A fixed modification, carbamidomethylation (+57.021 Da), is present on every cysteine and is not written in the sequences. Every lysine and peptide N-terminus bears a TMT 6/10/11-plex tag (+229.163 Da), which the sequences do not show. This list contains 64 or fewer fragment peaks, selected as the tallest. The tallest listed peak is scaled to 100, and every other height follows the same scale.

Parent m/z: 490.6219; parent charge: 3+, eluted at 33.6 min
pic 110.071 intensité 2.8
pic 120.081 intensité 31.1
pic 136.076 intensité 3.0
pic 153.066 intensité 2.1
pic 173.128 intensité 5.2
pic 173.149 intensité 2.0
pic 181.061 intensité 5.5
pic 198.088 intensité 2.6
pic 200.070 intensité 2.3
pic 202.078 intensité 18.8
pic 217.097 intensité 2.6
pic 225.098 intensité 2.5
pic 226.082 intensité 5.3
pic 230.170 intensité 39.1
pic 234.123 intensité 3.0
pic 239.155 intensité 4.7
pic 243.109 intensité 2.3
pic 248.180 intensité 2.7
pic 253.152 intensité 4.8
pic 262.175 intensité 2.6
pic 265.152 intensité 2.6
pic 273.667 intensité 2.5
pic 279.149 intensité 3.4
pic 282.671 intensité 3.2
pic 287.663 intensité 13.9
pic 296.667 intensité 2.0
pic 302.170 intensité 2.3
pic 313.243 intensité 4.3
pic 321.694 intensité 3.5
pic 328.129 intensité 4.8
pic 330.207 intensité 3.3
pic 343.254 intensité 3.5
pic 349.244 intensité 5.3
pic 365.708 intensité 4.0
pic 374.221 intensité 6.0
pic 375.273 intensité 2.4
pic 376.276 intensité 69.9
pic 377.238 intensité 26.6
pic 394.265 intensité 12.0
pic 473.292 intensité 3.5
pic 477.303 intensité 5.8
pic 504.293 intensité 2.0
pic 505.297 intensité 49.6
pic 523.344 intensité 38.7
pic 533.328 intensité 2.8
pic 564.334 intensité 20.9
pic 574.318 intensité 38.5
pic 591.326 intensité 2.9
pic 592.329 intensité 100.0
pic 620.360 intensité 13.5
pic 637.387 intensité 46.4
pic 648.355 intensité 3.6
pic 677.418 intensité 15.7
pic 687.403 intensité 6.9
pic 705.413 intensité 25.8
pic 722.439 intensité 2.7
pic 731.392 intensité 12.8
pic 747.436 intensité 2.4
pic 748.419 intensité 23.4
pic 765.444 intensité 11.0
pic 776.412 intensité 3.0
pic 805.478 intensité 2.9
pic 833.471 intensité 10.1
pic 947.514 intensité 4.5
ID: FQSLQNFK
Probability: 0.99
Alternative assignments: none close
Formula: C63[13C]8H110N14[15N]2O17 | Calculated monoisotopic mass: 1468.8444 Da | Bonds covered: 7 of 7 | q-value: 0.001 | Residues whose order the peaks leave open: none
Assigned peaks: {"immonium F": 120.081, "tag ion": 230.170, "int. QN": 243.109, "y2 2+": 262.175, "a1": 349.244, "y1": 376.276, "b1": 377.238, "a2": 477.303, "b2": 505.297, "y2": 523.344, "a3": 564.334, "b3-H2O": 574.318, "b3": 592.329, "y3-NH3": 620.360, "y3": 637.387, "a4": 677.418, "b4-H2O": 687.403, "b4": 705.413, "y4-H2O": 747.436, "y4-NH3": 748.419, "y4": 765.444, "a5": 805.478, "b5": 833.471, "b6": 947.514}

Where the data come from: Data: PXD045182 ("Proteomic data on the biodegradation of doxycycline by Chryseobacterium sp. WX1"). Species: Chryseobacterium sp. P567. Experimental condition: strain: WX1; material: cells; time: 24 h; medium: doxycycline degradation medium. Protein cleavage by trypsin. The instrument in this experiment was Orbitrap Exploris 480; ions were fragmented by HCD.